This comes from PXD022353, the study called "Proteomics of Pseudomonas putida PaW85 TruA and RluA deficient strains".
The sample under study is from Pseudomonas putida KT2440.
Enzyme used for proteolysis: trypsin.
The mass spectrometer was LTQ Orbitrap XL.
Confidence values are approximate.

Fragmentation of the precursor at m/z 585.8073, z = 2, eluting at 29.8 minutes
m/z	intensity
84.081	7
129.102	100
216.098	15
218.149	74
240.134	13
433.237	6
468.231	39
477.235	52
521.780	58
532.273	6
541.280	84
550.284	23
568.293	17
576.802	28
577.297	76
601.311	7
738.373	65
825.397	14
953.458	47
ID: AMRELHSQKA
Estimated probability: 99%
Runners-up: n/a
Calculated mass: 1169.5975 Da
Error: +2.2 ppm
Share of listed intensity explained: 74%
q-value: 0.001
Protein: Peptidyl-tRNA hydrolase (pth, Q88PX8)
Position in protein: 185-194
Precursor neutral mass: 1169.600 Da
Order taken from the database: M2-L5
Identified fragments: 218.149 y2 +KA | 433.237 y4 +SQ | 550.284 y9 2+ | 601.311 b5 | 738.373 b6 +H | 825.397 b7 +S | 953.458 b8 +Q | 477.235 b8 2+ | 541.280 b9 2+ +K | 468.231 b8-H2O 2+ | 532.273 b9-H2O 2+ | 576.802 precursor-H2O 2+ | 577.297 precursor-NH3 2+ | 216.098 int SQ | 84.081 K-NH3 immonium